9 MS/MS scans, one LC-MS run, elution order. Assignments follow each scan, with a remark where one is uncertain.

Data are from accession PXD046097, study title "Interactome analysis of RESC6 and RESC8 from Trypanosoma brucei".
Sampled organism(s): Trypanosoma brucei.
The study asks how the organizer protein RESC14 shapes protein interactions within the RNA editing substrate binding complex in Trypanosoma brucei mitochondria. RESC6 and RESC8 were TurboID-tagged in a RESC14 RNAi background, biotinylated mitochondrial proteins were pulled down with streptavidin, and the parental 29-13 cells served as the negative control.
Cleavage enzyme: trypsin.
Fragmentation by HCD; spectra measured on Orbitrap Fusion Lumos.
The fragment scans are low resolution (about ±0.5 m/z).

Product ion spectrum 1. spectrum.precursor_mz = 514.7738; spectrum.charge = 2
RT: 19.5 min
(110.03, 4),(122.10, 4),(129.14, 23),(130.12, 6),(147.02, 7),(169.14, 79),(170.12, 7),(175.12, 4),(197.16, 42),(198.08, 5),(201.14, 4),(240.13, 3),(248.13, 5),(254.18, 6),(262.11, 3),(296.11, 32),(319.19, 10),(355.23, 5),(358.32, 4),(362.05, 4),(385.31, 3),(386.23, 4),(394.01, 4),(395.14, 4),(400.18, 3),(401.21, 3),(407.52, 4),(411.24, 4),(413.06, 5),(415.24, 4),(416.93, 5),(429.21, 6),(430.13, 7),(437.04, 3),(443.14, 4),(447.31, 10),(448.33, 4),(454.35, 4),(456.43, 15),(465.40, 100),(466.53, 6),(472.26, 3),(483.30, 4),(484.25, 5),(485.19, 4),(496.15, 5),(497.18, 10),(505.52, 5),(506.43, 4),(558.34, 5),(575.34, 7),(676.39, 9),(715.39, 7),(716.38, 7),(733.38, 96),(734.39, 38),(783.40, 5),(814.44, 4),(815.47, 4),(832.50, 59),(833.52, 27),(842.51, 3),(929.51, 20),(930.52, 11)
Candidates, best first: {"VPVGTQQGDK": "99%"}
Modifications: none; Theoretical neutral mass: 1027.5298 Da; Share of listed intensity explained: 76%; Bond coverage: 8 of 9; Organism: Trypanosoma brucei
Fragment assignments:
(110.03, 4) "?",(122.10, 4) "?",(129.14, 23) "y1-H2O",(130.12, 6) "?",(147.02, 7) "?",(169.14, 79) "a2",(170.12, 7) "?",(175.12, 4) "?",(197.16, 42) "b2",(198.08, 5) "?",(201.14, 4) "?",(240.13, 3) "?",(248.13, 5) "?",(254.18, 6) "?",(262.11, 3) "y2",(296.11, 32) "b3",(319.19, 10) "y3",(355.23, 5) "?",(358.32, 4) "?",(362.05, 4) "?",(385.31, 3) "?",(386.23, 4) "?",(394.01, 4) "?",(395.14, 4) "?",(400.18, 3) "?",(401.21, 3) "?",(407.52, 4) "?",(411.24, 4) "?",(413.06, 5) "?",(415.24, 4) "?",(416.93, 5) "?",(429.21, 6) "y4-H2O",(430.13, 7) "?",(437.04, 3) "?",(443.14, 4) "?",(447.31, 10) "y4",(448.33, 4) "y4 isotope",(454.35, 4) "b5",(456.43, 15) "y9-H2O^2+",(465.40, 100) "y9^2+",(466.53, 6) "?",(472.26, 3) "?",(483.30, 4) "?",(484.25, 5) "?",(485.19, 4) "?",(496.15, 5) "?",(497.18, 10) "?",(505.52, 5) "?",(506.43, 4) "?",(558.34, 5) "y5-NH3",(575.34, 7) "y5",(676.39, 9) "y6",(715.39, 7) "y7-H2O",(716.38, 7) "?",(733.38, 96) "y7",(734.39, 38) "y7 isotope",(783.40, 5) "?",(814.44, 4) "y8-H2O",(815.47, 4) "?",(832.50, 59) "y8",(833.52, 27) "y8 isotope",(842.51, 3) "?",(929.51, 20) "y9",(930.52, 11) "y9 isotope"

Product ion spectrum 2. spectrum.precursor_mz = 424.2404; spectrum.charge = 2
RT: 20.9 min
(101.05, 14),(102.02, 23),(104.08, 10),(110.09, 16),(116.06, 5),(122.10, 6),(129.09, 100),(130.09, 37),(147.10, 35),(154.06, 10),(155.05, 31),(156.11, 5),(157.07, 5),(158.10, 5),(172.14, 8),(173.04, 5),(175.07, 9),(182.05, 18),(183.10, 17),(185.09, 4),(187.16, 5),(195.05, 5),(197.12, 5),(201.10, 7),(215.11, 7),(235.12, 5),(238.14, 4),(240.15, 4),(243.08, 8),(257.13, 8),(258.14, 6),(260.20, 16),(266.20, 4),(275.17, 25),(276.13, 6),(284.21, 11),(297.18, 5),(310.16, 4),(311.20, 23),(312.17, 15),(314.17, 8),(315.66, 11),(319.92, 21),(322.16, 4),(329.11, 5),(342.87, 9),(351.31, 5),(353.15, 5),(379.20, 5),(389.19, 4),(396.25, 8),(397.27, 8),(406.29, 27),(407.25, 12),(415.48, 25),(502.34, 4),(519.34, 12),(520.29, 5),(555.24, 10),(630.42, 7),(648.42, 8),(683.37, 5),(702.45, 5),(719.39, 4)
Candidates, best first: {"QAELMKK": "99%"}
Modifications: none; Theoretical neutral mass: 846.4633 Da; Share of listed intensity explained: 50%; Bond coverage: 6 of 6; Organism: Trypanosoma brucei
Fragment assignments:
(101.05, 14) "a1",(102.02, 23) "?",(104.08, 10) "immonium M",(110.09, 16) "?",(116.06, 5) "?",(122.10, 6) "?",(129.09, 100) "y1-H2O",(130.09, 37) "?",(147.10, 35) "y1",(154.06, 10) "?",(155.05, 31) "?",(156.11, 5) "?",(157.07, 5) "?",(158.10, 5) "?",(172.14, 8) "a2",(173.04, 5) "?",(175.07, 9) "?",(182.05, 18) "b2-H2O",(183.10, 17) "?",(185.09, 4) "?",(187.16, 5) "?",(195.05, 5) "?",(197.12, 5) "?",(201.10, 7) "?",(215.11, 7) "?",(235.12, 5) "?",(238.14, 4) "?",(240.15, 4) "?",(243.08, 8) "?",(257.13, 8) "y2-H2O",(258.14, 6) "?",(260.20, 16) "y4^2+",(266.20, 4) "?",(275.17, 25) "y2",(276.13, 6) "?",(284.21, 11) "?",(297.18, 5) "?",(310.16, 4) "?",(311.20, 23) "b3-H2O",(312.17, 15) "?",(314.17, 8) "?",(315.66, 11) "?",(319.92, 21) "?",(322.16, 4) "?",(329.11, 5) "b3",(342.87, 9) "?",(351.31, 5) "?",(353.15, 5) "?",(379.20, 5) "?",(389.19, 4) "y3-NH3",(396.25, 8) "?",(397.27, 8) "?",(406.29, 27) "y3",(407.25, 12) "?",(415.48, 25) "precursor-H2O^2+",(502.34, 4) "y4-NH3",(519.34, 12) "y4",(520.29, 5) "y4 isotope",(555.24, 10) "b5-H2O",(630.42, 7) "y5-H2O",(648.42, 8) "y5",(683.37, 5) "b6-H2O",(702.45, 5) "y6-NH3",(719.39, 4) "y6"

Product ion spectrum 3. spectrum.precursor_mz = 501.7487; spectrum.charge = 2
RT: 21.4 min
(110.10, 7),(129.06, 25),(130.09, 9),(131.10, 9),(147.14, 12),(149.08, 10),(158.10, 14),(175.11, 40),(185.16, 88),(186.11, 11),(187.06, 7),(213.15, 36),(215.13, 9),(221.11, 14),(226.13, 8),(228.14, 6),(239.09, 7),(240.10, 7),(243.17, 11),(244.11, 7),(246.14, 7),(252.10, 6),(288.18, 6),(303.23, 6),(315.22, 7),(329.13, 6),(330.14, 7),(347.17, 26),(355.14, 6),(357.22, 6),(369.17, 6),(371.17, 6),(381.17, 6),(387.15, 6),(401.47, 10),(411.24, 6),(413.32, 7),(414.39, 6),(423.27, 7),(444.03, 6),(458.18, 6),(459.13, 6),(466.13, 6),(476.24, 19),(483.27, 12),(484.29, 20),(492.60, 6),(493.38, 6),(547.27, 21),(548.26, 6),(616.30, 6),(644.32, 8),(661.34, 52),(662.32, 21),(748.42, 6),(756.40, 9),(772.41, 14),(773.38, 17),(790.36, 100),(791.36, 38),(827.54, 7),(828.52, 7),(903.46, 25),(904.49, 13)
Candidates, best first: {"EQEALEQR": "60%", "PLAEC[Carbamidomethyl]QQR picked at isotope +1": "15%", "another sequence or form": "25%"}
Another sequence also explains some of the peaks.
Fragment assignments (best match):
(110.10, 7) "?",(129.06, 25) "?",(130.09, 9) "?",(131.10, 9) "?",(147.14, 12) "?",(149.08, 10) "?",(158.10, 14) "y1-NH3",(175.11, 40) "y1",(185.16, 88) "?",(186.11, 11) "?",(187.06, 7) "?",(213.15, 36) "?",(215.13, 9) "?",(221.11, 14) "?",(226.13, 8) "?",(228.14, 6) "?",(239.09, 7) "?",(240.10, 7) "b2-H2O",(243.17, 11) "?",(244.11, 7) "?",(246.14, 7) "?",(252.10, 6) "?",(288.18, 6) "?",(303.23, 6) "y2",(315.22, 7) "?",(329.13, 6) "?",(330.14, 7) "?",(347.17, 26) "?",(355.14, 6) "?",(357.22, 6) "?",(369.17, 6) "b3-H2O",(371.17, 6) "?",(381.17, 6) "?",(387.15, 6) "b3",(401.47, 10) "?",(411.24, 6) "?",(413.32, 7) "?",(414.39, 6) "?",(423.27, 7) "?",(444.03, 6) "?",(458.18, 6) "b4",(459.13, 6) "?",(466.13, 6) "?",(476.24, 19) "?",(483.27, 12) "?",(484.29, 20) "?",(492.60, 6) "?",(493.38, 6) "?",(547.27, 21) "?",(548.26, 6) "?",(616.30, 6) "y5",(644.32, 8) "?",(661.34, 52) "?",(662.32, 21) "?",(748.42, 6) "?",(756.40, 9) "?",(772.41, 14) "?",(773.38, 17) "?",(790.36, 100) "?",(791.36, 38) "?",(827.54, 7) "?",(828.52, 7) "b7",(903.46, 25) "?",(904.49, 13) "?"

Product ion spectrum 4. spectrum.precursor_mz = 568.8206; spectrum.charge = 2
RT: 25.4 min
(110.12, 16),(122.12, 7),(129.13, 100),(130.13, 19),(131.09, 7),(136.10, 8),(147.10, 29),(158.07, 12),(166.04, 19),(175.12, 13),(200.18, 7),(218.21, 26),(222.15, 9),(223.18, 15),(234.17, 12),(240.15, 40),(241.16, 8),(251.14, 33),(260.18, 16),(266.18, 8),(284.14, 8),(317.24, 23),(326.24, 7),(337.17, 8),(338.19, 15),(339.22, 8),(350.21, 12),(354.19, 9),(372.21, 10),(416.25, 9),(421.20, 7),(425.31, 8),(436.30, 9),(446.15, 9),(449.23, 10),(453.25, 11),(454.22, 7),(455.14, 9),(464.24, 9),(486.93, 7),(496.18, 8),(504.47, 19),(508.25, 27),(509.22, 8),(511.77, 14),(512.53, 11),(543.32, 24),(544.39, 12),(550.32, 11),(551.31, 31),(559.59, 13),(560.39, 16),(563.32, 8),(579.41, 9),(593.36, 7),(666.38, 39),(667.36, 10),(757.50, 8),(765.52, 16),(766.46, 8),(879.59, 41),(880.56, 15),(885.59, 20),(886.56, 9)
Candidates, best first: {"EKNVSYVVAK": "99%"}
Modifications: none; Theoretical neutral mass: 1135.6237 Da; Share of listed intensity explained: 44%; Bond coverage: 9 of 9; Organism: Trypanosoma brucei
Fragment assignments:
(110.12, 16) "?",(122.12, 7) "?",(129.13, 100) "y1-H2O",(130.13, 19) "?",(131.09, 7) "?",(136.10, 8) "immonium Y",(147.10, 29) "y1",(158.07, 12) "?",(166.04, 19) "?",(175.12, 13) "?",(200.18, 7) "y2-H2O",(218.21, 26) "y2",(222.15, 9) "?",(223.18, 15) "?",(234.17, 12) "?",(240.15, 40) "b2-H2O",(241.16, 8) "?",(251.14, 33) "?",(260.18, 16) "?",(266.18, 8) "?",(284.14, 8) "?",(317.24, 23) "y3",(326.24, 7) "?",(337.17, 8) "?",(338.19, 15) "?",(339.22, 8) "?",(350.21, 12) "?",(354.19, 9) "b3-H2O",(372.21, 10) "b3",(416.25, 9) "y4",(421.20, 7) "?",(425.31, 8) "?",(436.30, 9) "?",(446.15, 9) "?",(449.23, 10) "?",(453.25, 11) "b4-H2O",(454.22, 7) "?",(455.14, 9) "?",(464.24, 9) "?",(486.93, 7) "?",(496.18, 8) "?",(504.47, 19) "y9^2+",(508.25, 27) "?",(509.22, 8) "?",(511.77, 14) "?",(512.53, 11) "?",(543.32, 24) "?",(544.39, 12) "?",(550.32, 11) "?",(551.31, 31) "?",(559.59, 13) "?",(560.39, 16) "?",(563.32, 8) "?",(579.41, 9) "y5",(593.36, 7) "?",(666.38, 39) "y6",(667.36, 10) "y6 isotope",(757.50, 8) "?",(765.52, 16) "y7",(766.46, 8) "y7 isotope",(879.59, 41) "y8",(880.56, 15) "y8 isotope",(885.59, 20) "?",(886.56, 9) "?"

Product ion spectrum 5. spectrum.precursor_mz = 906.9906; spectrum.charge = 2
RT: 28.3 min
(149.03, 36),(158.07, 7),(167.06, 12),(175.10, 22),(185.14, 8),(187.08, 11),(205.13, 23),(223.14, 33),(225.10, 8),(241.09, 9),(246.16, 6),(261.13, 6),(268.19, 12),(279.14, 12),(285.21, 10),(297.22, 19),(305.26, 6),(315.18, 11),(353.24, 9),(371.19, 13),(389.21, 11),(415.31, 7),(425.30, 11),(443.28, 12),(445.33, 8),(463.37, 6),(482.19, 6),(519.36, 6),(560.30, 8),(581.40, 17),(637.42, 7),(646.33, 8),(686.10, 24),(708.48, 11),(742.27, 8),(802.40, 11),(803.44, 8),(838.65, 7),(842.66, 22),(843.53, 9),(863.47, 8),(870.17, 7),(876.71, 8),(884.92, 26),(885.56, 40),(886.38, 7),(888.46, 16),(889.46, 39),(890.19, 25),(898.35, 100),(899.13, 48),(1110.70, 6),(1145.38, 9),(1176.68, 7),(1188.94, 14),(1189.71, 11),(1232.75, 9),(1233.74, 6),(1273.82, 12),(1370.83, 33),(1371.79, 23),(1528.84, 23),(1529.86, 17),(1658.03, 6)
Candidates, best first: {"KRGTPPPIQQEVGYSR": "99%"}
Modifications: none; Theoretical neutral mass: 1811.9642 Da; Share of listed intensity explained: 36%; Bond coverage: 8 of 15; Organism: Trypanosoma brucei
Fragment assignments:
(149.03, 36) "?",(158.07, 7) "y1-NH3",(167.06, 12) "?",(175.10, 22) "y1",(185.14, 8) "?",(187.08, 11) "?",(205.13, 23) "?",(223.14, 33) "?",(225.10, 8) "?",(241.09, 9) "?",(246.16, 6) "?",(261.13, 6) "?",(268.19, 12) "b2-NH3",(279.14, 12) "?",(285.21, 10) "b2",(297.22, 19) "?",(305.26, 6) "?",(315.18, 11) "?",(353.24, 9) "?",(371.19, 13) "?",(389.21, 11) "?",(415.31, 7) "a4",(425.30, 11) "y3 or b4-H2O",(443.28, 12) "b4",(445.33, 8) "?",(463.37, 6) "?",(482.19, 6) "y4",(519.36, 6) "?",(560.30, 8) "?",(581.40, 17) "y5",(637.42, 7) "b6",(646.33, 8) "?",(686.10, 24) "y12^2+ or b13-H2O^2+",(708.48, 11) "?",(742.27, 8) "?",(802.40, 11) "?",(803.44, 8) "?",(838.65, 7) "y7",(842.66, 22) "?",(843.53, 9) "?",(863.47, 8) "?",(870.17, 7) "?",(876.71, 8) "?",(884.92, 26) "?",(885.56, 40) "?",(886.38, 7) "?",(888.46, 16) "?",(889.46, 39) "?",(890.19, 25) "?",(898.35, 100) "precursor-H2O^2+",(899.13, 48) "?",(1110.70, 6) "?",(1145.38, 9) "?",(1176.68, 7) "y10",(1188.94, 14) "?",(1189.71, 11) "?",(1232.75, 9) "b11",(1233.74, 6) "b11 isotope",(1273.82, 12) "y11",(1370.83, 33) "y12",(1371.79, 23) "?",(1528.84, 23) "y14",(1529.86, 17) "y14 isotope",(1658.03, 6) "?"

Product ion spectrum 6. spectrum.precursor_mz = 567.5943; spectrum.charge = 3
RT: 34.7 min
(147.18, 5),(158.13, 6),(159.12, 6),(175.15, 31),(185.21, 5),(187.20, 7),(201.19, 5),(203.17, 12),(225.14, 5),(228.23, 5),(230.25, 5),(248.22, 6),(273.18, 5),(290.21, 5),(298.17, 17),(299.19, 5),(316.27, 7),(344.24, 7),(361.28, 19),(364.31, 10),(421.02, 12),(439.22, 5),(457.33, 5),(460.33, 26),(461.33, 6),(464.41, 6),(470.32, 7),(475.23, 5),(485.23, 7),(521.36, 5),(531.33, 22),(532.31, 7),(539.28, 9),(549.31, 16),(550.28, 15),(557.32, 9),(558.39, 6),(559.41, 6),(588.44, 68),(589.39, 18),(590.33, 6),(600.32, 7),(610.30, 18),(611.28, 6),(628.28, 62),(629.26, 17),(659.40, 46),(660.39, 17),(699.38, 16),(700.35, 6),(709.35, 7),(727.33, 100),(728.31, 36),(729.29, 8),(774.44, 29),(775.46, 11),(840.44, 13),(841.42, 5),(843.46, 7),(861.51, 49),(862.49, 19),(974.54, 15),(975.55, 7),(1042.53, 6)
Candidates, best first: {"HC[Carbamidomethyl]GDSAVLSDAGAVADR": "99%"}
Modifications: carbamidomethylation on C2; Theoretical neutral mass: 1699.7584 Da; Share of listed intensity explained: 83%; Bond coverage: 13 of 16; Organism: Trypanosoma brucei
Fragment assignments:
(147.18, 5) "?",(158.13, 6) "y1-NH3",(159.12, 6) "?",(175.15, 31) "y1",(185.21, 5) "?",(187.20, 7) "?",(201.19, 5) "?",(203.17, 12) "?",(225.14, 5) "?",(228.23, 5) "?",(230.25, 5) "?",(248.22, 6) "?",(273.18, 5) "y2-NH3",(290.21, 5) "y2",(298.17, 17) "b2",(299.19, 5) "?",(316.27, 7) "?",(344.24, 7) "y3-NH3",(361.28, 19) "y3",(364.31, 10) "b7^2+",(421.02, 12) "b8^2+",(439.22, 5) "?",(457.33, 5) "?",(460.33, 26) "y4",(461.33, 6) "y4 isotope",(464.41, 6) "b9^2+",(470.32, 7) "b4",(475.23, 5) "?",(485.23, 7) "?",(521.36, 5) "?",(531.33, 22) "y5",(532.31, 7) "y5 isotope",(539.28, 9) "b5-H2O",(549.31, 16) "?",(550.28, 15) "?",(557.32, 9) "b5 or b11^2+",(558.39, 6) "?",(559.41, 6) "?",(588.44, 68) "y6",(589.39, 18) "y6 isotope",(590.33, 6) "?",(600.32, 7) "a6",(610.30, 18) "b6-H2O",(611.28, 6) "b6-H2O isotope",(628.28, 62) "b6",(629.26, 17) "b6 isotope",(659.40, 46) "y7",(660.39, 17) "y7 isotope",(699.38, 16) "a7",(700.35, 6) "?",(709.35, 7) "b7-H2O",(727.33, 100) "b7",(728.31, 36) "b7 isotope",(729.29, 8) "?",(774.44, 29) "y8",(775.46, 11) "y8 isotope",(840.44, 13) "b8",(841.42, 5) "b8 isotope",(843.46, 7) "y9-H2O",(861.51, 49) "y9",(862.49, 19) "y9 isotope",(974.54, 15) "y10",(975.55, 7) "y10 isotope",(1042.53, 6) "b10"

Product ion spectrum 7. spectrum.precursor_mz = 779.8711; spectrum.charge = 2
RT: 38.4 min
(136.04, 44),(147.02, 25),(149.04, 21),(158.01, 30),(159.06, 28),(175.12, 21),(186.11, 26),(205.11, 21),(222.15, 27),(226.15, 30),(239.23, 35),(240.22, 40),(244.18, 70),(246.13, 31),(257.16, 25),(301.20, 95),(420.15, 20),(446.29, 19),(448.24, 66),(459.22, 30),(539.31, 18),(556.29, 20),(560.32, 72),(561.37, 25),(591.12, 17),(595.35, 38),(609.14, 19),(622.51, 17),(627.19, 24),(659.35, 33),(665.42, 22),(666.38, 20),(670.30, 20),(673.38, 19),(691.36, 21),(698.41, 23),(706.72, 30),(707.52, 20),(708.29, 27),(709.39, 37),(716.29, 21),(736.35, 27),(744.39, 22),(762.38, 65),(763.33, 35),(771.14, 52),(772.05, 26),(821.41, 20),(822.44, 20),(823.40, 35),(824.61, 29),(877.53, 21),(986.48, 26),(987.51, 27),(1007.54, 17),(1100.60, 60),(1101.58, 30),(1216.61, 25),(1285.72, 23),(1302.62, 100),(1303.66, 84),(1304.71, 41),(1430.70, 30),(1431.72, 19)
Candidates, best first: {"KQSDNYNNFFGPK": "99%"}
Modifications: none; Theoretical neutral mass: 1557.7212 Da; Share of listed intensity explained: 51%; Bond coverage: 11 of 12; Organism: Trypanosoma brucei
Fragment assignments:
(136.04, 44) "immonium Y",(147.02, 25) "y1",(149.04, 21) "?",(158.01, 30) "?",(159.06, 28) "?",(175.12, 21) "?",(186.11, 26) "?",(205.11, 21) "?",(222.15, 27) "?",(226.15, 30) "y2-H2O",(239.23, 35) "b2-H2O",(240.22, 40) "b2-NH3",(244.18, 70) "y2",(246.13, 31) "?",(257.16, 25) "b2",(301.20, 95) "y3",(420.15, 20) "?",(446.29, 19) "?",(448.24, 66) "y4",(459.22, 30) "b4",(539.31, 18) "?",(556.29, 20) "b5-NH3",(560.32, 72) "?",(561.37, 25) "?",(591.12, 17) "?",(595.35, 38) "y5",(609.14, 19) "?",(622.51, 17) "?",(627.19, 24) "?",(659.35, 33) "?",(665.42, 22) "?",(666.38, 20) "?",(670.30, 20) "?",(673.38, 19) "?",(691.36, 21) "y6-H2O",(698.41, 23) "?",(706.72, 30) "?",(707.52, 20) "?",(708.29, 27) "?",(709.39, 37) "y6",(716.29, 21) "y12^2+",(736.35, 27) "b6",(744.39, 22) "?",(762.38, 65) "?",(763.33, 35) "?",(771.14, 52) "precursor-H2O^2+",(772.05, 26) "?",(821.41, 20) "?",(822.44, 20) "?",(823.40, 35) "y7",(824.61, 29) "?",(877.53, 21) "?",(986.48, 26) "y8",(987.51, 27) "?",(1007.54, 17) "?",(1100.60, 60) "y9",(1101.58, 30) "y9 isotope",(1216.61, 25) "?",(1285.72, 23) "?",(1302.62, 100) "y11",(1303.66, 84) "y11 isotope",(1304.71, 41) "?",(1430.70, 30) "y12",(1431.72, 19) "y12 isotope"

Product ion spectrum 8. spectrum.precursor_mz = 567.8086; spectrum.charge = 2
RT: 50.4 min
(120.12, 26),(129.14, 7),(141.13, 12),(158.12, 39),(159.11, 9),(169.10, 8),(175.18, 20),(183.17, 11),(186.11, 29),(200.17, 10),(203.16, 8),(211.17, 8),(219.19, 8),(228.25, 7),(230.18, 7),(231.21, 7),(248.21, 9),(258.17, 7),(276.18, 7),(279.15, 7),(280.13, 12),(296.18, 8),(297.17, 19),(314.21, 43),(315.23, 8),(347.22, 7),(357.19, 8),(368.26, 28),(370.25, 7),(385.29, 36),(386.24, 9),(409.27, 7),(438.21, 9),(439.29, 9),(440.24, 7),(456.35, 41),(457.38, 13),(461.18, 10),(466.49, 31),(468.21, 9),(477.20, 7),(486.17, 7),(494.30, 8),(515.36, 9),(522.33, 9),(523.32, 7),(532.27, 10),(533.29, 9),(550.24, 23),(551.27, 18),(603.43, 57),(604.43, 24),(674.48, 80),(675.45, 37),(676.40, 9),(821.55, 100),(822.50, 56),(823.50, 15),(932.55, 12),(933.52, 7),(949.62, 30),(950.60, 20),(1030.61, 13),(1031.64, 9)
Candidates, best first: {"NAQFAFAPIR": "99%"}
Modifications: none; Theoretical neutral mass: 1133.5982 Da; Share of listed intensity explained: 68%; Bond coverage: 7 of 9; Organism: Trypanosoma brucei
Fragment assignments:
(120.12, 26) "immonium F",(129.14, 7) "?",(141.13, 12) "?",(158.12, 39) "a2",(159.11, 9) "?",(169.10, 8) "b2-NH3",(175.18, 20) "y1",(183.17, 11) "?",(186.11, 29) "b2",(200.17, 10) "?",(203.16, 8) "?",(211.17, 8) "?",(219.19, 8) "?",(228.25, 7) "?",(230.18, 7) "?",(231.21, 7) "?",(248.21, 9) "?",(258.17, 7) "?",(276.18, 7) "?",(279.15, 7) "?",(280.13, 12) "?",(296.18, 8) "b3-H2O",(297.17, 19) "b3-NH3",(314.21, 43) "b3",(315.23, 8) "?",(347.22, 7) "?",(357.19, 8) "?",(368.26, 28) "y3-NH3",(370.25, 7) "?",(385.29, 36) "y3",(386.24, 9) "y3 isotope",(409.27, 7) "?",(438.21, 9) "?",(439.29, 9) "y4-NH3",(440.24, 7) "?",(456.35, 41) "y4",(457.38, 13) "y4 isotope",(461.18, 10) "b4",(466.49, 31) "?",(468.21, 9) "?",(477.20, 7) "?",(486.17, 7) "?",(494.30, 8) "?",(515.36, 9) "b5-NH3",(522.33, 9) "?",(523.32, 7) "?",(532.27, 10) "b5",(533.29, 9) "?",(550.24, 23) "?",(551.27, 18) "?",(603.43, 57) "y5",(604.43, 24) "y5 isotope",(674.48, 80) "y6",(675.45, 37) "y6 isotope",(676.40, 9) "?",(821.55, 100) "y7",(822.50, 56) "y7 isotope",(823.50, 15) "?",(932.55, 12) "y8-NH3 or a9",(933.52, 7) "?",(949.62, 30) "y8",(950.60, 20) "y8 isotope",(1030.61, 13) "?",(1031.64, 9) "?"

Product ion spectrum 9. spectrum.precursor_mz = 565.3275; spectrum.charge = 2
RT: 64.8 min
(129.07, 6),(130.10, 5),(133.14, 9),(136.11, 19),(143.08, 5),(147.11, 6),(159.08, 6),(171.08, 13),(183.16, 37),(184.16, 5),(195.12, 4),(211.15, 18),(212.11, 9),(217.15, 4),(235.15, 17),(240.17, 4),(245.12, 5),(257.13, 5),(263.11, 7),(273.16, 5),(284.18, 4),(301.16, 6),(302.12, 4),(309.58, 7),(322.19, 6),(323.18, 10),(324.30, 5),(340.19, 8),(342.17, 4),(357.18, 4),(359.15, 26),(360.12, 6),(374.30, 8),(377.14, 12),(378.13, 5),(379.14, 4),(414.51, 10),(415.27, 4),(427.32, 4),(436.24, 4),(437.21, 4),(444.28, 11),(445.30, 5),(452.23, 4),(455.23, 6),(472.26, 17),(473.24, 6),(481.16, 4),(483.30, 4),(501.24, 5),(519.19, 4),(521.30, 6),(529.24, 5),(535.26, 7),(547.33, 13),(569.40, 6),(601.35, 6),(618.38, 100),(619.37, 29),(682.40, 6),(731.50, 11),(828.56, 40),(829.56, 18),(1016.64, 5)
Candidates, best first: {"LGMPLPFNIK": "99%"}
Modifications: none; Theoretical neutral mass: 1128.6365 Da; Share of listed intensity explained: 39%; Bond coverage: 8 of 9; Organism: Trypanosoma brucei
Fragment assignments:
(129.07, 6) "y1-H2O",(130.10, 5) "?",(133.14, 9) "?",(136.11, 19) "?",(143.08, 5) "a2",(147.11, 6) "y1",(159.08, 6) "?",(171.08, 13) "b2",(183.16, 37) "?",(184.16, 5) "?",(195.12, 4) "?",(211.15, 18) "?",(212.11, 9) "?",(217.15, 4) "?",(235.15, 17) "?",(240.17, 4) "?",(245.12, 5) "?",(257.13, 5) "?",(263.11, 7) "?",(273.16, 5) "?",(284.18, 4) "b3-H2O",(301.16, 6) "?",(302.12, 4) "?",(309.58, 7) "?",(322.19, 6) "?",(323.18, 10) "?",(324.30, 5) "?",(340.19, 8) "?",(342.17, 4) "?",(357.18, 4) "?",(359.15, 26) "?",(360.12, 6) "?",(374.30, 8) "y3",(377.14, 12) "?",(378.13, 5) "?",(379.14, 4) "?",(414.51, 10) "?",(415.27, 4) "?",(427.32, 4) "?",(436.24, 4) "?",(437.21, 4) "?",(444.28, 11) "?",(445.30, 5) "?",(452.23, 4) "?",(455.23, 6) "?",(472.26, 17) "?",(473.24, 6) "?",(481.16, 4) "?",(483.30, 4) "?",(501.24, 5) "?",(519.19, 4) "?",(521.30, 6) "y4",(529.24, 5) "?",(535.26, 7) "?",(547.33, 13) "?",(569.40, 6) "?",(601.35, 6) "y5-NH3",(618.38, 100) "y5",(619.37, 29) "y5 isotope",(682.40, 6) "?",(731.50, 11) "y6",(828.56, 40) "y7",(829.56, 18) "y7 isotope",(1016.64, 5) "y9"